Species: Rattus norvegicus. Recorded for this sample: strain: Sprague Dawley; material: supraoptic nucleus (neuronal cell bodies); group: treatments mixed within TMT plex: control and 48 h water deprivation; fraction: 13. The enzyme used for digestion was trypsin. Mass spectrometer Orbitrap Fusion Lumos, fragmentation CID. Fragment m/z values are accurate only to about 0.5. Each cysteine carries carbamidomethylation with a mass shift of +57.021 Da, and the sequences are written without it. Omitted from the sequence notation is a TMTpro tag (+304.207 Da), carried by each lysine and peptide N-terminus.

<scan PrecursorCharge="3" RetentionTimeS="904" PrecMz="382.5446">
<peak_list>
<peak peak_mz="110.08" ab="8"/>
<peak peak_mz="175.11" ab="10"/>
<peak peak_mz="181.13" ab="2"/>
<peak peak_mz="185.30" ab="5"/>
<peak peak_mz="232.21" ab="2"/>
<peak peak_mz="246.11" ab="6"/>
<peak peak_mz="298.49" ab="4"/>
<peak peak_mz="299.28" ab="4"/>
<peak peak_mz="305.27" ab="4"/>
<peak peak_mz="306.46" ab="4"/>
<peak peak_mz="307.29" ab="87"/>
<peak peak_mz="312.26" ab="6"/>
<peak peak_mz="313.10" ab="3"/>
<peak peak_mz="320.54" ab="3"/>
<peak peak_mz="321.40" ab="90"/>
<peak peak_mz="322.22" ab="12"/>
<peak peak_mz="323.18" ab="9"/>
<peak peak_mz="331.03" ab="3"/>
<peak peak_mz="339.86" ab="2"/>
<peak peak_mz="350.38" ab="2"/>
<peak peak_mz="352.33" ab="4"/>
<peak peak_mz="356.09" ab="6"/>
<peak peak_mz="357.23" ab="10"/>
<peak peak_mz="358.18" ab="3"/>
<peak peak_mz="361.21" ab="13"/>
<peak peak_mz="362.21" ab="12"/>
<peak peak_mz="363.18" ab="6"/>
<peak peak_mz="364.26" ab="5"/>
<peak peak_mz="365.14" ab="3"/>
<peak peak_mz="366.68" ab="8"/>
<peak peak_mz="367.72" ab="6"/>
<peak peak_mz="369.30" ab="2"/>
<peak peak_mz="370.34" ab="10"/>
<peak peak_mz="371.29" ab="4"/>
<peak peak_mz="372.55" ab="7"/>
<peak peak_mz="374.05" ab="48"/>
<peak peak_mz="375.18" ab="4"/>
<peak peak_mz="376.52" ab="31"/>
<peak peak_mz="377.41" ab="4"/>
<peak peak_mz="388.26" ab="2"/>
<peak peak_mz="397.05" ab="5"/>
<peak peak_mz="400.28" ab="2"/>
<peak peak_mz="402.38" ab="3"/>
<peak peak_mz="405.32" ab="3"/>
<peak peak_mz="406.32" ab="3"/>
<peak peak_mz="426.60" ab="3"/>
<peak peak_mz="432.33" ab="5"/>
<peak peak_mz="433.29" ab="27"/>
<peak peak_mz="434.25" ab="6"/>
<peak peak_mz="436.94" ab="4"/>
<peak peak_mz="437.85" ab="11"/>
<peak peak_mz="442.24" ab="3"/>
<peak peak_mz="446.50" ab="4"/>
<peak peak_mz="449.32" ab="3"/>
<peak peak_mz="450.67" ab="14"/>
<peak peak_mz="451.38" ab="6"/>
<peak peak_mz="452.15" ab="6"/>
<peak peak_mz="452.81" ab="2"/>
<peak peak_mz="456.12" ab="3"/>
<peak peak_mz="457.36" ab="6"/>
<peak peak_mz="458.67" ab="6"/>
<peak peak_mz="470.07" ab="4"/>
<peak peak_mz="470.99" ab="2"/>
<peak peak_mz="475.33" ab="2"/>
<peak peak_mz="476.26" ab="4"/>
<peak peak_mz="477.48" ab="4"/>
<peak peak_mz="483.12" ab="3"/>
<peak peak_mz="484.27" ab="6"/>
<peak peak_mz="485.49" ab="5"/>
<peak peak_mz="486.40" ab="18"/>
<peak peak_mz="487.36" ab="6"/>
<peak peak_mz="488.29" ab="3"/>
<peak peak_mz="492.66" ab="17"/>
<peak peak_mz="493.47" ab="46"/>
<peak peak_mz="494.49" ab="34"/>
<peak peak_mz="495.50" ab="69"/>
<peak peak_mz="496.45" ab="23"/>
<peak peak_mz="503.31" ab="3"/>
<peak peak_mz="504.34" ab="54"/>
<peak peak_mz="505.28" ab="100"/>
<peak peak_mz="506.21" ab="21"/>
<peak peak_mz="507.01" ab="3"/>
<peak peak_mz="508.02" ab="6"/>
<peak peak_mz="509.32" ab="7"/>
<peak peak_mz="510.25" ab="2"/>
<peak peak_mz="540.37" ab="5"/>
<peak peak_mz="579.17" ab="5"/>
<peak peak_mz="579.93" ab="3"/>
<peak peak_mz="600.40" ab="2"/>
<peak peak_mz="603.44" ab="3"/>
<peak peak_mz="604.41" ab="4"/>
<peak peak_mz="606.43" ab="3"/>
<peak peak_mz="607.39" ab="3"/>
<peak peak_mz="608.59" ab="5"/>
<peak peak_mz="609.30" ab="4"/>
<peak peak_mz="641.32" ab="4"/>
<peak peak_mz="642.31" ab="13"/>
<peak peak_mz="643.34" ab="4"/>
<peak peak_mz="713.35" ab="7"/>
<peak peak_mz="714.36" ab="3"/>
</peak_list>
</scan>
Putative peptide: QAHMQAR (99%)
Modifications: only the fixed ones; Elemental formula: C41[13C]7H81N15[15N]2O13S; Error: +2.1 ppm; Backbone bonds with an ion: 6 of 6; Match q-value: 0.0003
Ions assigned: 110.08: H immonium, 175.11: y1, 246.11: y2, 321.40: b3++ or y5++, 357.23: y6++ or y3-NH3, 374.05: y3, 375.18: y3 M+1, 376.52: precursor-H2O+++, 405.32: a1, 433.29: b1, 434.25: b1 M+1, 450.67: b5++, 486.40: b6++ or b2-H2O, 504.34: b2, 505.28: y4, 506.21: y4 M+1, 641.32: b3, 642.31: y5, 643.34: y5 M+1, 713.35: y6, 714.36: y6 M+1